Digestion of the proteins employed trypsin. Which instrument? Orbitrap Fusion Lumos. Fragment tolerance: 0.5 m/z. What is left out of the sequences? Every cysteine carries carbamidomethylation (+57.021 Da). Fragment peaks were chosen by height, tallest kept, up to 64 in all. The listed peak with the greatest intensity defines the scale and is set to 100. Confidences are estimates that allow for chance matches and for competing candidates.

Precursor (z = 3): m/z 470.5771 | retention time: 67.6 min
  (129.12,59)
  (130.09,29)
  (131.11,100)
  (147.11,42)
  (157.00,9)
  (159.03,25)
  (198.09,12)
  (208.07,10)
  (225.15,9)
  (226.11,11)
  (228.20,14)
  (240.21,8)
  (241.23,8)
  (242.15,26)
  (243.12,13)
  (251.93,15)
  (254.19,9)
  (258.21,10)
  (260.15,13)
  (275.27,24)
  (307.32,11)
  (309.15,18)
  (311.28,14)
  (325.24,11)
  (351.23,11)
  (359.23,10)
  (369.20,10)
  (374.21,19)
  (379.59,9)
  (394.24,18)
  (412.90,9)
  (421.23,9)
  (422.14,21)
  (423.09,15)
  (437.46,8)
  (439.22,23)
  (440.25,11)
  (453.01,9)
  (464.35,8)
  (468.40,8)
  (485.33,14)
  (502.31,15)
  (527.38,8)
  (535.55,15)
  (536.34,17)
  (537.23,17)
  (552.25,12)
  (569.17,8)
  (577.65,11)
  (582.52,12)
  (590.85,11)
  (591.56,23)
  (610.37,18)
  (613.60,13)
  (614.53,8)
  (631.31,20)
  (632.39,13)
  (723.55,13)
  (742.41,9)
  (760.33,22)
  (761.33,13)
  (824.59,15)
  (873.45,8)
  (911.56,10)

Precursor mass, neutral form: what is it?
1408.709 Da, the result of (m/z minus 1.00728) times 3.

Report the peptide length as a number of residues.
Residue count: 11.

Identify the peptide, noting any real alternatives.
LQT(+79.97)NLEEQVKK
Est. probability: 99%

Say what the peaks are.
129.12 = y1-H2O | 147.11 = y1 | 225.15 = b2-NH3 | 242.15 = b2 | 275.27 = y2 | 374.21 = y3 | 437.46 = y7++ | 439.22 = b4-H3PO4 | 485.33 = y4-NH3 or y8-H2O++ | 502.31 = y4 | 537.23 = b4 | 552.25 = b5-H3PO4 | 631.31 = y5 | 760.33 = y6 | 873.45 = y7

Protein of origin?
Quinidine resistance protein 3 (QDR3, P38227), residues 423 to 433.

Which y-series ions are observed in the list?
y1, y2, y3, y4, y5, y6 and y7.

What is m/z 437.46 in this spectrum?
m/z: 437.46 | Ion: y7++ | Description: the last 7 residues (LEEQVKK), charge 2+

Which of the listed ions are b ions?
b2 and b4.